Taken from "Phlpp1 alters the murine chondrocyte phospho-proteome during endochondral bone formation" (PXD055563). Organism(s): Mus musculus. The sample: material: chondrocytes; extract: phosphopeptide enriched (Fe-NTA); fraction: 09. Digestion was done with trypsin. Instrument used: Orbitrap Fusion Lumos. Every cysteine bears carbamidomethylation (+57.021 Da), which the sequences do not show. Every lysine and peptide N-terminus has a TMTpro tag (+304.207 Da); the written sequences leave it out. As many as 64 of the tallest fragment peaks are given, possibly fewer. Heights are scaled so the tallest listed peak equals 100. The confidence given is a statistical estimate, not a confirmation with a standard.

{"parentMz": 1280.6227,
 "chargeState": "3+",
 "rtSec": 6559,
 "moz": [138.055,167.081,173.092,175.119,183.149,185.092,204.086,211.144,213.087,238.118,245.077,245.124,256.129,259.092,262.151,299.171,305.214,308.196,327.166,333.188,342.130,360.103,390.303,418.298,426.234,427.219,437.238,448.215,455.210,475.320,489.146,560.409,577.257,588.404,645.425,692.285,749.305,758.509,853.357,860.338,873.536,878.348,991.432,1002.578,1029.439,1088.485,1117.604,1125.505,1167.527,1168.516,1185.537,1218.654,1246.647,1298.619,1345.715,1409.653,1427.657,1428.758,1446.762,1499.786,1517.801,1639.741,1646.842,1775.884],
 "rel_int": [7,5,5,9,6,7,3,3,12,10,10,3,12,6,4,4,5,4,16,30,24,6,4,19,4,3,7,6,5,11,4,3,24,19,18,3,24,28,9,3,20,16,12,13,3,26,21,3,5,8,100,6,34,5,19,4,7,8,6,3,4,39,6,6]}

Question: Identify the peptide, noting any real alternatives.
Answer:
1. LGLGIDEDEVTAEEPSAAVPDEIPPLEGDEDASR [99%]

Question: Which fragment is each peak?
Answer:
  167.081 internal PS-H2O
  173.092 internal TA
  175.119 y1
  183.149 internal IP-CO
  185.092 internal PS
  211.144 internal IP
  213.087 internal PD
  238.118 internal PSA-H2O
  245.077 internal DE
  245.124 y2-NH3
  256.129 internal PSA
  259.092 internal EE
  262.151 y2
  305.214 tag ion
  308.196 internal IPP
  327.166 internal PSAA
  333.188 y3
  342.130 internal PDE
  360.103 internal DED
  390.303 a1
  418.298 b1
  426.234 internal PSAAV
  437.238 internal EIPP
  448.215 y4
  455.210 internal PDEI
  475.320 b2
  489.146 internal DEDE
  560.409 a3
  577.257 y5
  588.404 b3
  645.425 b4
  692.285 y6
  749.305 y7
  758.509 b5
  860.338 y8-H2O
  873.536 b6
  878.348 y8
  991.432 y9
  1002.578 b7
  1088.485 y10
  1117.604 b8
  1167.527 y11-H2O
  1168.516 y11-NH3
  1185.537 y11
  1218.654 a9
  1246.647 b9
  1298.619 y12
  1345.715 b10
  1409.653 y13-H2O
  1427.657 y13
  1428.758 b11-H2O
  1446.762 b11
  1499.786 b12-H2O
  1517.801 b12
  1639.741 y15
  1646.842 b13
  1775.884 b14